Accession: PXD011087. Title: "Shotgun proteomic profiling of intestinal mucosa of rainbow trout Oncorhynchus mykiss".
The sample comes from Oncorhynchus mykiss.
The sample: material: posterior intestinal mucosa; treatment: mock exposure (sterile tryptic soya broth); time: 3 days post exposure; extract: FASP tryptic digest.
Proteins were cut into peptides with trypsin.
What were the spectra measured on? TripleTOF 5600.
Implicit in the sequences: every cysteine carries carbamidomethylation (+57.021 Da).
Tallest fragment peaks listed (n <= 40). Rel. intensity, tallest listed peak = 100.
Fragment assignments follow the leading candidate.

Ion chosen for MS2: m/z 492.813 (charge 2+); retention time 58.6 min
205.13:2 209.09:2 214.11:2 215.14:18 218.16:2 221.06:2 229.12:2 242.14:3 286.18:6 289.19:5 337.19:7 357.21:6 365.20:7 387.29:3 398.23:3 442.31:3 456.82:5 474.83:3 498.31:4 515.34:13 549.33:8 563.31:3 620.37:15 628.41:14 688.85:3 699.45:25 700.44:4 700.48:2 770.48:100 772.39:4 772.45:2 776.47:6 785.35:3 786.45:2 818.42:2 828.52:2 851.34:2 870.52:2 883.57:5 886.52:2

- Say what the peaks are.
  215.14 → b2
286.18 → b3
357.21 → b4
498.31 → y4-NH3
515.34 → y4
628.41 → y5
699.45 → y6
770.48 → y7
883.57 → y8

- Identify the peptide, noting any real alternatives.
  TLAALQLVR (prob. 0.99)

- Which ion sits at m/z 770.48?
  The ion y7 gives the peak at m/z 770.48; it corresponds to the last 7 residues (AALQLVR), charge 1+.